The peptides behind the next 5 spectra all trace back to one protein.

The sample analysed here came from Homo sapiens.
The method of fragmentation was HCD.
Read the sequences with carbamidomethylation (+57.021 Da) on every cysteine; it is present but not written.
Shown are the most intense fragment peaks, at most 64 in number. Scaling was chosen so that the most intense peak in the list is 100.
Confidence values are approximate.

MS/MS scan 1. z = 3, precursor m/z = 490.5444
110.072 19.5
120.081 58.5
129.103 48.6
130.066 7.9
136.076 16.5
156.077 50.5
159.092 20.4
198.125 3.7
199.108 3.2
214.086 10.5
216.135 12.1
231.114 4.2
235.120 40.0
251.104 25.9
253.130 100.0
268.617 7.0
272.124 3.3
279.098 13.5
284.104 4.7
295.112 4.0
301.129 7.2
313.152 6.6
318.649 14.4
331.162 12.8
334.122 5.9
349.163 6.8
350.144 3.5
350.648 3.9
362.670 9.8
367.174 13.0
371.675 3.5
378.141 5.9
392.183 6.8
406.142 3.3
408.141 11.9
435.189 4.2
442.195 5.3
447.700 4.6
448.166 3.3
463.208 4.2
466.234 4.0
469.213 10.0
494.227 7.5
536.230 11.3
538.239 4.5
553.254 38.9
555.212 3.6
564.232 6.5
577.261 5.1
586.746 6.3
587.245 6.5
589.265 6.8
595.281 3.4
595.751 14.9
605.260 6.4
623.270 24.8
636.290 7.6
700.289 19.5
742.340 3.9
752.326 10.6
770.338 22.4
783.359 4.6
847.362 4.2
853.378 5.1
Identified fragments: {"110.072": "imm. H", "120.081": "imm. F", "136.076": "imm. Y", "156.077": "y1", "159.092": "imm. W", "198.125": "b2-H2O", "199.108": "b2-NH3", "216.135": "b2", "235.120": "y2-H2O", "251.104": "internal DY-CO", "253.130": "y2", "268.617": "y4-NH3++", "279.098": "internal DY", "295.112": "internal FM(ox)", "301.129": "internal WN", "313.152": "b3-H2O", "318.649": "y5-CH4SO++", "331.162": "b3", "334.122": "internal M(ox)W", "349.163": "y3-H2O", "350.144": "y3-NH3", "350.648": "y5++", "367.174": "y3", "408.141": "internal DYE", "448.166": "internal M(ox)WN", "466.234": "a4", "469.213": "precursor-CH4SO+++", "494.227": "b4", "536.230": "y4-NH3", "553.254": "y4", "555.212": "internal DYEF", "605.260": "b5-H2O", "623.270": "b5", "636.290": "y5-CH4SO", "700.289": "y5", "742.340": "a6", "752.326": "b6-H2O", "770.338": "b6", "783.359": "y6-CH4SO", "847.362": "y6", "853.378": "b7-CH4SO"}
Sequence: SKDYEFM(ox)WNPH (99%)

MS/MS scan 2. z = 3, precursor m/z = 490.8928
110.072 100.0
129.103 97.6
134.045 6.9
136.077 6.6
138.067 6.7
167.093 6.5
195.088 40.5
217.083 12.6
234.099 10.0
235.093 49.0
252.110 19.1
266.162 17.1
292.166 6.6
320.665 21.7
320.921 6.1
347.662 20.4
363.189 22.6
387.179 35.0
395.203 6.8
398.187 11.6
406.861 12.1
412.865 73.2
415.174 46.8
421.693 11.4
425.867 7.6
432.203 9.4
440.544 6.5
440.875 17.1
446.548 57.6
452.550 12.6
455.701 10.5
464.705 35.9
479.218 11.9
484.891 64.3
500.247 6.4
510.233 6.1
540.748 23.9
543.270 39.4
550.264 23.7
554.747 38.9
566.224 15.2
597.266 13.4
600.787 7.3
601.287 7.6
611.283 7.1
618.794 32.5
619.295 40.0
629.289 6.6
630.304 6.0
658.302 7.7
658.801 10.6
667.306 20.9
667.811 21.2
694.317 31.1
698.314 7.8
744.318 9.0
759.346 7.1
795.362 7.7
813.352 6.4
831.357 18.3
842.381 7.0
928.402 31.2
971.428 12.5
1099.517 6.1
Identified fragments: {"110.072": "imm. H", "134.045": "y1", "136.077": "imm. Y", "167.093": "a2", "195.088": "b2", "217.083": "y2-H2O", "234.099": "b3-H2O", "235.093": "y2", "252.110": "b3", "266.162": "internal HK", "292.166": "internal YK", "320.665": "b6++", "363.189": "y3", "387.179": "a4", "395.203": "internal EHK", "415.174": "b4", "421.693": "b8++", "455.701": "y8-H2O++", "464.705": "y8++", "484.891": "precursor-H2O+++", "500.247": "y4", "510.233": "internal DEHK", "543.270": "b5", "554.747": "b10++", "566.224": "internal PSDEH", "611.283": "y5-H2O", "618.794": "b11++", "619.295": "b11++ 13C", "629.289": "y5", "658.302": "y12-H2O++", "658.801": "y12-NH3++", "667.306": "y12++", "667.811": "y12++ 13C", "694.317": "internal PSDEHK", "744.318": "y6", "831.357": "y7", "842.381": "b8", "928.402": "y8", "971.428": "b9"}
Sequence: HGGYKPSDEHKTD (99%)

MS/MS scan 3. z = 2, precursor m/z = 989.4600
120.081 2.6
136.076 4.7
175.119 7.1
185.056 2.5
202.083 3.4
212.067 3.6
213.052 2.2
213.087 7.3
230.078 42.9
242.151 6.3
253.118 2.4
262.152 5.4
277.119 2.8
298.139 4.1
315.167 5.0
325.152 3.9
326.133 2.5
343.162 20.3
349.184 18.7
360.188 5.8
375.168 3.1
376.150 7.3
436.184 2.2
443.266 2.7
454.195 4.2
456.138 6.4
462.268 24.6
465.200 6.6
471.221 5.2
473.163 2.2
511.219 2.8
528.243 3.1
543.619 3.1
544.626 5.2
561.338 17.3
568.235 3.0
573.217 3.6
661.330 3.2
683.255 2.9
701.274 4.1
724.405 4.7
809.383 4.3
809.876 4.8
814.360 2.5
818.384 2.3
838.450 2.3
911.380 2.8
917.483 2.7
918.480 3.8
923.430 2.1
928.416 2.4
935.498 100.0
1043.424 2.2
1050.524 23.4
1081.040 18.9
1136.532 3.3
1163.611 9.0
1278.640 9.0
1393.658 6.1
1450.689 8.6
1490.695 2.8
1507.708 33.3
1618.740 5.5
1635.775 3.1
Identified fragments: {"136.076": "imm. Y", "175.119": "y1", "202.083": "a2", "212.067": "b2-H2O", "213.052": "b2-NH3", "213.087": "internal DP", "230.078": "b2", "242.151": "internal LQ", "262.152": "y2", "315.167": "a3", "325.152": "b3-H2O", "326.133": "b3-NH3", "343.162": "b3", "349.184": "y3", "375.168": "internal PNY", "454.195": "b4-NH3", "462.268": "y4", "471.221": "b4", "511.219": "b5-NH3", "528.243": "b5", "561.338": "y5", "568.235": "b6-NH3", "724.405": "y6", "809.383": "y15-H2O++", "809.876": "y15-NH3++", "818.384": "y15++", "838.450": "y7", "911.380": "b9-NH3", "917.483": "y8-H2O", "918.480": "y8-NH3", "923.430": "y17-NH3++", "935.498": "y8", "1043.424": "b10", "1050.524": "y9", "1163.611": "y10", "1278.640": "y11", "1393.658": "y12", "1450.689": "y13", "1507.708": "y14", "1618.740": "y15-NH3", "1635.775": "y15"}
Sequence: DNLQGGDDLDPNYVLSSR (98%)

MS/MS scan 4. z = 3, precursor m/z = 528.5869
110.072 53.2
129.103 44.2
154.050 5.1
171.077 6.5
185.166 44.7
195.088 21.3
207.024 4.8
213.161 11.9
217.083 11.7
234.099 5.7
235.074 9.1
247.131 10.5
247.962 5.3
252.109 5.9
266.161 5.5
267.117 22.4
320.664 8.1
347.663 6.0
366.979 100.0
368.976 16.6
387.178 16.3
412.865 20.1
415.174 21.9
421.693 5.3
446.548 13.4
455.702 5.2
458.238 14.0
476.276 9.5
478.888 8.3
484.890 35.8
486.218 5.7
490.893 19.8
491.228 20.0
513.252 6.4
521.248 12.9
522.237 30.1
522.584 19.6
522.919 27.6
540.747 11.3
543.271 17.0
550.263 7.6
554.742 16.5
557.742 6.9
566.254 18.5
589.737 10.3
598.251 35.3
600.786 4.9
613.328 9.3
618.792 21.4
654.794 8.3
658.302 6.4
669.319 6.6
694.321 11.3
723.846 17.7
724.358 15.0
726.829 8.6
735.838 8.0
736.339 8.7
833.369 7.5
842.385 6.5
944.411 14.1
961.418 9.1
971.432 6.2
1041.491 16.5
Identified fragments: {"110.072": "imm. H", "195.088": "b2", "234.099": "b3-H2O", "247.131": "y2", "252.109": "b3", "320.664": "b6++", "387.178": "a4", "415.174": "b4", "421.693": "b8++", "476.276": "y4", "486.218": "b9++", "521.248": "y9++", "522.584": "precursor-H2O+++", "522.919": "precursor-NH3+++", "543.271": "b5", "554.742": "b10++", "613.328": "y5", "618.792": "b11++", "658.302": "y11-NH3++", "669.319": "b12++", "694.321": "internal PSDEHK", "723.846": "y13++", "724.358": "y6-H2O", "726.829": "b13++", "842.385": "b8", "971.432": "b9", "1041.491": "y9"}
Sequence: HGGYKPSDEHKTDL (99%)

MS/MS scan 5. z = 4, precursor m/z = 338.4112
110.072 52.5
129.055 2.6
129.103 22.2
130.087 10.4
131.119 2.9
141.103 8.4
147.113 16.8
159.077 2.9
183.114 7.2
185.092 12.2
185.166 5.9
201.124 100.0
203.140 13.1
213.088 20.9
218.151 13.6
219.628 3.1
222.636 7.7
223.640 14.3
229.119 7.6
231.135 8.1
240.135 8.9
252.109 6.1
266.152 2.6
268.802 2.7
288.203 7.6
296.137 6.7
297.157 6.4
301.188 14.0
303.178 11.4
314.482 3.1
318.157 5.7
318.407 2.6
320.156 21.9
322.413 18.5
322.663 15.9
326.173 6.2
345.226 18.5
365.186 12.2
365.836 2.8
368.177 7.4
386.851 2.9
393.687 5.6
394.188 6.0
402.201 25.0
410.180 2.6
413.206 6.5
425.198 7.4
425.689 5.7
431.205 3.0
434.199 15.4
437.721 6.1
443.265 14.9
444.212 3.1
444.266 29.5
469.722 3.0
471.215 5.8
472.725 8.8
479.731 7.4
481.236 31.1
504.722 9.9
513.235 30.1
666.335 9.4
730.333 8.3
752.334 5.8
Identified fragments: {"110.072": "imm. H", "129.103": "y1-H2O", "130.087": "y1-NH3", "147.113": "y1", "159.077": "internal SA", "185.092": "a2", "201.124": "y2-NH3", "213.088": "b2", "218.151": "y2", "229.119": "internal DL", "252.109": "internal HN", "296.137": "internal SAH", "301.188": "y3-CH4SO", "322.413": "precursor-CH4SO++++", "322.663": "precursor-CH4SO++++ 13C", "326.173": "b3", "365.186": "y3", "368.177": "b7++", "402.201": "y7-CH4SO++", "410.180": "internal SAHN", "413.206": "b4", "425.198": "b8++", "425.689": "y7-NH3++", "434.199": "y7++", "437.721": "y8-CH4SO++", "469.722": "y8++", "481.236": "y9-CH4SO++", "504.722": "y9-NH3++", "513.235": "y9++", "666.335": "y6-CH4SO", "730.333": "y6"}
Sequence: PDLSAHNNHM(ox)AK (99%)

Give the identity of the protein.
Creatine kinase B-type (CKB, P12277).

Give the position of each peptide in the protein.
PDLSAHNNHMAK (21-32), HGGYKPSDEHKTD (97-109), HGGYKPSDEHKTDL (97-110), DNLQGGDDLDPNYVLSSR (113-130), SKDYEFMWNPH (266-276).

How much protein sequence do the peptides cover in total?
55 of 381 residues covered (14%).